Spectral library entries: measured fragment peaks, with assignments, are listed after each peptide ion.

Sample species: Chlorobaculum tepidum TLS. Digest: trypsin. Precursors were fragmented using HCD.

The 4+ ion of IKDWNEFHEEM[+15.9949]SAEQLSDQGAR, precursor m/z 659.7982
- 201.123:592 (int(LS))
- 215.139:542
- 219.149:565
- 240.097:797 (int(EQ-H2O))
- 246.156:667 (y2+)
- 258.108:580 (int(EQ))
- 296.197:693
- 303.177:1975 (y3+)
- 314.207:757
- 357.213:777 (b3+)
- 414.209:1152 (y4-NH3+)
- 428.716:710 (y8-H2O++)
- 431.235:4902 (y4+)
- 434.261:730
- 497.282:3348
- 515.553:562
- 546.262:3163 (y5+)
- 615.285:1305 (y6-H2O+)
- 627.833:538
- 633.294:10000 (y6+)
- 664.798:1050 (b10++)
- 738.314:1283 (b11++)
- 740.368:904
- 746.377:3876 (y7+)
- 752.410:592
- 772.826:1463 (b12-H2O++)
- 773.326:1662 (b12-H2O++ iso1)
- 781.832:928 (b12++)
- 803.853:821
- 809.346:673
- 817.347:787 (b13++)
- 817.850:1267 (b13++ iso1)
- 857.409:740 (y8-NH3+)
- 874.436:1157 (y8+)
- 881.870:1133 (b14++)
- 882.372:1391 (b14++ iso1)
- 890.385:616
- 990.478:613
- 1003.477:658 (y9+)
- 1087.415:577
Certainty: 0.99

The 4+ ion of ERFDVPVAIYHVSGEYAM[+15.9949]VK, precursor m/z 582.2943
- 197.128:1272 (int(VP))
- 199.180:798
- 209.139:480
- 215.139:752
- 268.165:975 (int(PVA))
- 301.129:1163 (int(YH))
- 322.187:609
- 323.153:1029
- 341.190:606
- 372.159:2094
- 372.687:964 (b6++)
- 393.217:502 (y3+)
- 400.198:499 (int(YHV))
- 414.213:490 (int(IYH))
- 464.253:562 (y4+)
- 469.255:535
- 476.262:494
- 485.250:1155 (int(AIYH))
- 541.803:612
- 548.246:10000 (b4+)
- 568.773:1157 (y10++)
- 575.330:877
- 584.319:914
- 647.315:8926 (b5+)
- 650.305:583 (y11++)
- 662.361:2471
- 710.367:480 (y13-CH4SO++)
- 710.868:735 (y13-CH4SO++ iso1)
- 742.365:1819 (y13++)
- 775.445:2045
- 791.900:701 (y14++)
- 813.380:602 (y7+)
- 836.414:1794 (y8-CH4SO+)
- 900.412:2939 (y8+)
- 922.480:699
- 935.483:1083 (y9-CH4SO+)
- 937.553:768
- 999.480:1416 (y9+)
- 1072.542:629 (y10-CH4SO+)
- 1136.539:730 (y10+)
Certainty: 0.99

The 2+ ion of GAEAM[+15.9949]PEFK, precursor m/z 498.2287
- 181.097:1445
- 195.510:1283
- 196.440:1565
- 201.124:1992
- 215.138:1750
- 227.102:2667
- 256.651:2065
- 258.108:1803 (b3+)
- 294.180:2446 (y2+)
- 330.112:3032
- 348.890:1655
- 366.792:1736
- 374.172:1742 (int(PEF))
- 375.316:1605
- 511.107:1782
- 520.277:10000 (y4+)
- 543.078:1794
- 557.859:1918
- 667.316:2227 (y5+)
- 670.396:2035
- 738.347:3536 (y6+)
- 785.382:2380
- 803.392:2631 (y7-CH4SO+)
- 1001.308:1996
Certainty: 0.99